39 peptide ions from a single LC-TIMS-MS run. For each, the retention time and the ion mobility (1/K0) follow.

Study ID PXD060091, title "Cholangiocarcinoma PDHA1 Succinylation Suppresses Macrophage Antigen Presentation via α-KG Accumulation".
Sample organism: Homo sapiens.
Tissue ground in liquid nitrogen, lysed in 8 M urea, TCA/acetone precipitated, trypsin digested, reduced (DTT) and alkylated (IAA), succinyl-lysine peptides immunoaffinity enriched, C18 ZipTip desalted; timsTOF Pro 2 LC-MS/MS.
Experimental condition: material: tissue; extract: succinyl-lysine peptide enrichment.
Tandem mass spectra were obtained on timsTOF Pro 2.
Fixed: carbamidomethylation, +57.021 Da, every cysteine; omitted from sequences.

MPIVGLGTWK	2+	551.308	47.1	0.881
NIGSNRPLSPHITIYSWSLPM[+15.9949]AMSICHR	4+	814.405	48.1	1.066
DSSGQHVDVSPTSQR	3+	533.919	9.2	0.782
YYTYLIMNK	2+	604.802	38.1	0.947
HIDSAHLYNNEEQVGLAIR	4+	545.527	30.5	0.861
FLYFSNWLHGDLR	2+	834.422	53.6	1.140
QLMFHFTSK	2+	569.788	31.3	0.895
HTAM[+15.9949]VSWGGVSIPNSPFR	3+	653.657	45.1	0.844
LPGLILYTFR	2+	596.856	55.2	0.939
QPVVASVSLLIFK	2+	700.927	57.0	1.010
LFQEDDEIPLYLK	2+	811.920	51.3	1.099
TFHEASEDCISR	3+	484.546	10.9	0.771
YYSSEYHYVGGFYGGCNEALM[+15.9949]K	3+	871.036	34.3	0.973
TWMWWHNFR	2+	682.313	47.0	0.985
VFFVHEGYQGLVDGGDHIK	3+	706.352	37.0	0.966
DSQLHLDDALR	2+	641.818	34.8	0.946
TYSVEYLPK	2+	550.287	29.6	0.922
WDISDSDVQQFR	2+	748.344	39.4	1.006
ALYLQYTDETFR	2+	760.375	42.3	1.024
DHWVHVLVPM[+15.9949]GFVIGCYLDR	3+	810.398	54.5	0.955
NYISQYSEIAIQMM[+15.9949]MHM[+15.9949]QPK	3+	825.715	47.2	1.057
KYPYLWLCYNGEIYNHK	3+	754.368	43.1	0.986
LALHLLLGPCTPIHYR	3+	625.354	45.5	0.902
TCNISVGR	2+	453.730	11.0	0.793
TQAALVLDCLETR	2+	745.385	43.3	1.017
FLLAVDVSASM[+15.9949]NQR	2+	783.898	43.3	1.050
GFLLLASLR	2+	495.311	54.2	0.880
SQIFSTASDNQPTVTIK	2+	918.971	33.9	1.129
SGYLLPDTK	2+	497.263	26.4	0.830
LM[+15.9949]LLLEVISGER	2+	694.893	56.2	0.980
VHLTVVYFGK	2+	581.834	35.0	0.925
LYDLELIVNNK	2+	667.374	48.4	0.979
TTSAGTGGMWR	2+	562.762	17.3	0.858
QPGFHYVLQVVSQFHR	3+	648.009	48.5	0.907
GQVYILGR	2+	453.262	27.2	0.823
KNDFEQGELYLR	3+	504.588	29.2	0.825
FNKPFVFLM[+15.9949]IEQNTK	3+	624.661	46.7	0.848
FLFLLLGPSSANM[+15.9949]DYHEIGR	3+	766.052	56.4	0.955
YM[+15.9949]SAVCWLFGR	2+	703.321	52.3	0.977